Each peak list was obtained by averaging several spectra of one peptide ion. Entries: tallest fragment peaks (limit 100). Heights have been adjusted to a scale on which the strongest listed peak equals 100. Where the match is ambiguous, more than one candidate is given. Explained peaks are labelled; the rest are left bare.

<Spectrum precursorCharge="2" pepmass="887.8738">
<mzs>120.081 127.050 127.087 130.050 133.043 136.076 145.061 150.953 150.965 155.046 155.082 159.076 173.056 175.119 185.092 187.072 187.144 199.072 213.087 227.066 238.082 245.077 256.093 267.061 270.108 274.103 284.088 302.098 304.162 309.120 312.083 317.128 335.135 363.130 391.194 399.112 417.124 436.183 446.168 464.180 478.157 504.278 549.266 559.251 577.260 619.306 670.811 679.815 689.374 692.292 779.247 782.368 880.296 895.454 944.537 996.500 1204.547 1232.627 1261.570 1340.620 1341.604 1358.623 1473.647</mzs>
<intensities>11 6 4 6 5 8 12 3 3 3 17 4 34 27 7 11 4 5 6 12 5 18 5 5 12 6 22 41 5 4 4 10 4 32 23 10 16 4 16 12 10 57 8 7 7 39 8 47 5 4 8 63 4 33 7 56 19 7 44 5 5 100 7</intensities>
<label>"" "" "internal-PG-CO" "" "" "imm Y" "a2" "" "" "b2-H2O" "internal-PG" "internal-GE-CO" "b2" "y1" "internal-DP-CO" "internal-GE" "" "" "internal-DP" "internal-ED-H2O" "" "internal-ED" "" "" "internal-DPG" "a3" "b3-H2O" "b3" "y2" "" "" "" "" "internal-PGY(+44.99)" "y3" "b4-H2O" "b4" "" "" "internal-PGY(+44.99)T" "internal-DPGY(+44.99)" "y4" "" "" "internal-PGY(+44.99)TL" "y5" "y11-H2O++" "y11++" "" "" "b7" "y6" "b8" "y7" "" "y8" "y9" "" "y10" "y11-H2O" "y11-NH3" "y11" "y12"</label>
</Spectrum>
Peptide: DGEDPGY(+44.99)TLYDLSER
Assignment confidence: firm
Modified residues: nitration on Y7; Calculated monoisotopic mass: 1773.7330 Da; Bonds covered: 13 of 14

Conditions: The sample originates from Escherichia coli. Fragmentation by HCD.